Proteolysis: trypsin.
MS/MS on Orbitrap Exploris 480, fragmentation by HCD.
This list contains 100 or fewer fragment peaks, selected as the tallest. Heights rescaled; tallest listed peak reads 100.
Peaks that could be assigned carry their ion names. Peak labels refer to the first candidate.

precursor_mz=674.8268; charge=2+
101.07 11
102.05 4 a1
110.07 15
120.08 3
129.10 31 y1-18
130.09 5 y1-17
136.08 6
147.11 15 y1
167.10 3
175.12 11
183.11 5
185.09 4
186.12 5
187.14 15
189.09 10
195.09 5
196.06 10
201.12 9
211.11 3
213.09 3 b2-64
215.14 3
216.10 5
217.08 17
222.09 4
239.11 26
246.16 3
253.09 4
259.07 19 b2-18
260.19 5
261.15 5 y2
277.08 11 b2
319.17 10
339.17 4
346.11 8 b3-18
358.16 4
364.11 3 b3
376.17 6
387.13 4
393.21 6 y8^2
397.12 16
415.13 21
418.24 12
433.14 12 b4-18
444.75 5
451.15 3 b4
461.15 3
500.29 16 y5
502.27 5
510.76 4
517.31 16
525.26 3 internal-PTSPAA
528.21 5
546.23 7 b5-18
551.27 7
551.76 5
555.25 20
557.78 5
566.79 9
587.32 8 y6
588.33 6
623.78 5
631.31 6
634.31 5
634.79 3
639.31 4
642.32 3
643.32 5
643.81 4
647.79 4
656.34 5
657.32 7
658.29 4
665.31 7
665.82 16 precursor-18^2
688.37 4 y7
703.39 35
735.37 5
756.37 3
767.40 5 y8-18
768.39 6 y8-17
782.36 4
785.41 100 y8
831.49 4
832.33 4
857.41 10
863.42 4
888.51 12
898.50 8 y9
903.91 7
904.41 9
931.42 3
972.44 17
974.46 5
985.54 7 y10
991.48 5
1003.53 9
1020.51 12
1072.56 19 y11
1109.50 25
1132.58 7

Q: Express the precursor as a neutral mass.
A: Result 1347.639 Da; calc: (m/z − 1.00728) × 2.

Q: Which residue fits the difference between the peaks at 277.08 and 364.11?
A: The gap amounts to 87.03; the matching residue is serine (S) at residue mass 87.03.

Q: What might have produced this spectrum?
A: EM[Oxidation]SSLPTSPAANK
Estimated probability: 0.99
Not ruled out: nothing close